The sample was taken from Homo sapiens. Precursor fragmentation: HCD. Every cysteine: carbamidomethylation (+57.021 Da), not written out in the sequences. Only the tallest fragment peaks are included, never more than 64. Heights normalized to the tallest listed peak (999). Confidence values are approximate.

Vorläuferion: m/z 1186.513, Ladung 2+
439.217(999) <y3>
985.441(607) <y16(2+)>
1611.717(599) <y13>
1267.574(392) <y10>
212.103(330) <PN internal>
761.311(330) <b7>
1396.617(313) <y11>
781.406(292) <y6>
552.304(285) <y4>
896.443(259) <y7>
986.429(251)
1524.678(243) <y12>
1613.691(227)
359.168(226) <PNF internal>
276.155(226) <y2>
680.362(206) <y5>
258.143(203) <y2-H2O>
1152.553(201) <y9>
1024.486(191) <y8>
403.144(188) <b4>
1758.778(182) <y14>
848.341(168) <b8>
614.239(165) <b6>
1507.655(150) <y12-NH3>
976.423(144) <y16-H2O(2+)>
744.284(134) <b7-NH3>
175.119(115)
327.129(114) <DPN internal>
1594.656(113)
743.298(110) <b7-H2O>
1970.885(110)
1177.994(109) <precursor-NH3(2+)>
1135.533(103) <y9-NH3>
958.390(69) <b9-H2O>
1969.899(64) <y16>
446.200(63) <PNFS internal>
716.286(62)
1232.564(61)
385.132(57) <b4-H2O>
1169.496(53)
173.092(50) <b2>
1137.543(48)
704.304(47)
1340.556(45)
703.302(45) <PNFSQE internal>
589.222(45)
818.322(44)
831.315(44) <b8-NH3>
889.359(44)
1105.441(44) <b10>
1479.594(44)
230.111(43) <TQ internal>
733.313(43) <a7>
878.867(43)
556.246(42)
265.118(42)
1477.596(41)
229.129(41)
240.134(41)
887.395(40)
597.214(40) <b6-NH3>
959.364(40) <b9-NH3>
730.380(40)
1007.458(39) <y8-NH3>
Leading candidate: ATDDPNFSQEDQQDTQIYEK
How sure: near certain, 99%
Theoretical neutral mass: 2371.0088 Da | Bonds covered: 15 of 19 | Protein's organism: Homo sapiens | Order not shown by the fragments: A1-T2, P5-N6, E19-K20